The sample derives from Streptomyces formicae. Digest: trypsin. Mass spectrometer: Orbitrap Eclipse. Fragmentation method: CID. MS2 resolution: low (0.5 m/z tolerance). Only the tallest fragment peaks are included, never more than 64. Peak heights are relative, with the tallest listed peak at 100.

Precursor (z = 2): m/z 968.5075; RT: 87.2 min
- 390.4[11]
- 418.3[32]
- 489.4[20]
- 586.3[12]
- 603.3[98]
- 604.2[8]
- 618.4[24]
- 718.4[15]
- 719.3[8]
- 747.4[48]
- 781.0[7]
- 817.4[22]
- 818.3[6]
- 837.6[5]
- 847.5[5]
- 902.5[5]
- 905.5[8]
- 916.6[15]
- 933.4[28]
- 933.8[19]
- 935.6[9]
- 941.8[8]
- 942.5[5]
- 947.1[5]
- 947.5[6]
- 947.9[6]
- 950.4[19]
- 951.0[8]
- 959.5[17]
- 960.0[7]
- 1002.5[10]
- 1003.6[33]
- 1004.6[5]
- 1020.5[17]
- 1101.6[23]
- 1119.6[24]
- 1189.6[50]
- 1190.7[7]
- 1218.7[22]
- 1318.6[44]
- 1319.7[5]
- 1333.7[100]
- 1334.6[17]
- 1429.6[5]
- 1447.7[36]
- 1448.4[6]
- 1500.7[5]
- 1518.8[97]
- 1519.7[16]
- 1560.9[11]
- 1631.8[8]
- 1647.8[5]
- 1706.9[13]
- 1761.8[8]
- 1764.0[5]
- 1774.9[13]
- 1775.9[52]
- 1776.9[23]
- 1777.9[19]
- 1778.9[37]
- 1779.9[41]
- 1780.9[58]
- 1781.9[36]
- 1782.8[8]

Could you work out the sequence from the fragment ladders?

Taking the precursor at m/z 968.5075 with its charge of 2+, we get a neutral mass of 1935.000 Da.

Reading the y ions from the C-terminus, with water plus a proton (19.018) as the start:
y(n) 603.3: +584.3 = a gap that this step does not resolve
y(n) 718.4: +115.1 = D
y(n) 817.4: +99.0 = V
y(n) 916.6: +99.2 = V
y(n) 1003.6: +87.0 = S
y(n) 1189.6: +186.0 = W
y(n) 1318.6: +129.0 = E
y(n) 1447.7: +129.1 = E
y(n) 1518.8: +71.1 = A
Last y -> MH+ (whole peptide): 417.2 = L/I with the terminal +304.21

For the b series, read from the N-terminus and start from a proton (1.007):
b1 418.3: +417.3 = L/I with the terminal +304.21
b3 618.4: +200.1 = a gap consistent with A + E, or L/I + S, or T + V
b4 747.4: +129.0 = E
b5 933.4: +186.0 = W
b6 1020.5: +87.1 = S
b7 1119.6: +99.1 = V
b8 1218.7: +99.1 = V
b9 1333.7: +115.0 = D
b11 1560.9: +227.2 = a gap consistent with A + R, or L/I + N, or Q + V
b12 1647.8: +86.9 = S
b(n) 1761.8: +114.0 = perhaps N, or G + G
From the last b ion to the whole peptide (MH+, less water): 156.2 = R

Result: (tmtpro)-LAEEWSVVD[gap 227.2]S[gap 114.0]R, incomplete where a mass is shown. Any L could be I.

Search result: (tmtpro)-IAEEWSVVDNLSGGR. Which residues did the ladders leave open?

NL weighs 227.127, for the gap of 227.2.
GG weighs 114.043, for the gap of 114.0.
Calculated mass 1935.002 Da; observed 1935.000 Da.

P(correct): 99%
Peak annotations:
ion	m/z
a_1	390.4
b_1	418.3
b_2 or y_5	489.4
y_6-NH3 or y_11-H2O++	586.3
y_6	603.3
y_6 isotope	604.2
b_3	618.4
y_7	718.4
y_7 isotope	719.3
b_4	747.4
y_8	817.4
y_8 isotope	818.3
a_5	905.5
y_9	916.6
b_5	933.4
p-H2O++	959.5
b_6-H2O	1002.5
y_10	1003.6
y_10 isotope	1004.6
b_6	1020.5
b_7-H2O	1101.6
b_7	1119.6
y_11	1189.6
b_8	1218.7
y_12	1318.6
y_12 isotope	1319.7
b_9	1333.7
b_9 isotope	1334.6
y_13	1447.7
y_14-H2O	1500.7
y_14	1518.8
y_14 isotope	1519.7
b_11	1560.9
b_12	1647.8
b_14	1761.8